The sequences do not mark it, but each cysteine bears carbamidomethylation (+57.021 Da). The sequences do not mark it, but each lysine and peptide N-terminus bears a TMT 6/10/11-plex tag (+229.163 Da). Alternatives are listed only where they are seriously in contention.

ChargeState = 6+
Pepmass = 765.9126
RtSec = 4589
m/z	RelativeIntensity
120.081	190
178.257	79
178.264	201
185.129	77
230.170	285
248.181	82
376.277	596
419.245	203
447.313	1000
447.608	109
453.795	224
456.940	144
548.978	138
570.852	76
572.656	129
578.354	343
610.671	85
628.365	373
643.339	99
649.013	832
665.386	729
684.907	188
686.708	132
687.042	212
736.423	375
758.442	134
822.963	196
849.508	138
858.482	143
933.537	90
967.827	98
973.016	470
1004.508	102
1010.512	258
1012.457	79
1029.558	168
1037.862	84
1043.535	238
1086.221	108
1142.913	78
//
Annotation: 376.277 y1, 447.313 y2, 578.354 y3, 665.386 y4, 736.423 y5, 849.508 y6, 453.795 b4^2, 570.852 b6^2, 628.365 b7^2, 419.245 b7^3, 684.907 b8^2, 456.940 b8^3, 758.442 b9^2, 822.963 b10^2, 548.978 b10^3, 858.482 b11^2, 572.656 b11^3, 610.671 b12^3, 973.016 b13^2, 649.013 b13^3, 1029.558 b14^2, 686.708 b14^3, 967.827 b21^3, 1010.512 b22^3, 1043.535 b23^3, 1086.221 b24^3, 185.129 LA internal, 120.081 imm F, 230.170 tag ion, 687.042 b14^3 M+1
Match: YGVKPHDIFEANDLFENTNHTQVQSTLLALASMAK
Reliability: high, 99%
Also possible: nothing close
Modifications: only the fixed ones | Chemical formula: C197[13C]12H328N49[15N]3O61S | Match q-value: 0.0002 | Neutral mass: 4589.432 Da | Order taken from the database: Y1-K4, P5-H6, F15-T21, S25-A29

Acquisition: Taxon: Cricetulus griseus. The sample: tmt channels: CHO-K1-IgG cells, CHL-YN-IgG cells, lung tissue (triplicates); fraction: 24. The protein sample was treated with trypsin for digestion. Measured on Orbitrap Fusion Lumos (HCD).